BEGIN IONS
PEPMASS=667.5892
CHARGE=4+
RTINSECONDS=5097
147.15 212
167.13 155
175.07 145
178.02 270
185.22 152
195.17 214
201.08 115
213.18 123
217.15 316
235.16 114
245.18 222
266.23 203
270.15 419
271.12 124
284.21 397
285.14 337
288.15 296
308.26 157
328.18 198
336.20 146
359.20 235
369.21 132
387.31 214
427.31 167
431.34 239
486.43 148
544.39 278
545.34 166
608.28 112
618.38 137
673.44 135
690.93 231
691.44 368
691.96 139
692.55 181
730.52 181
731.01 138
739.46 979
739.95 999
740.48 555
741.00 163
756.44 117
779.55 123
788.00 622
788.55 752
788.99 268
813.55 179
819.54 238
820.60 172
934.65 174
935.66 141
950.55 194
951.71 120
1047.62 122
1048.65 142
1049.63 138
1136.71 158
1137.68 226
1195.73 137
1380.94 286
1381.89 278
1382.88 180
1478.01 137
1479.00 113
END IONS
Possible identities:
* SSLVVDETYVPPPFSDDKFIFHK (0.99)
Mods: none
Elemental formula: C126H183N27O37
Calculated mass: 2666.3268 Da
Share of listed intensity explained: 39%
Bonds covered: 16 of 22
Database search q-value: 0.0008
Measured neutral mass: 2666.328 Da
Peptide ends: one end was not made by the enzyme
Residues the ladder does not order: D6-V10, P13-F14
Peak assignments: 147.15 y1 | 175.07 b2 | 266.23 y2-18 | 270.15 b3-18 | 284.21 y2 | 288.15 b3 | 369.21 b4-18 | 387.31 b4 | 431.34 y3 | 486.43 b5 | 544.39 y4 | 673.44 y5-18 | 690.93 y11^2+ | 691.44 y5 | 730.52 b7 or y12-18^2+ | 739.46 y12^2+ | 788.00 y13^2+ | 819.54 y6 | 934.65 y7 | 1049.63 y8 | 1136.71 y9

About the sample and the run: The peptides result from digestion with trypsin. Which fragmentation method? HCD. MS2 resolution: low (0.5 m/z tolerance).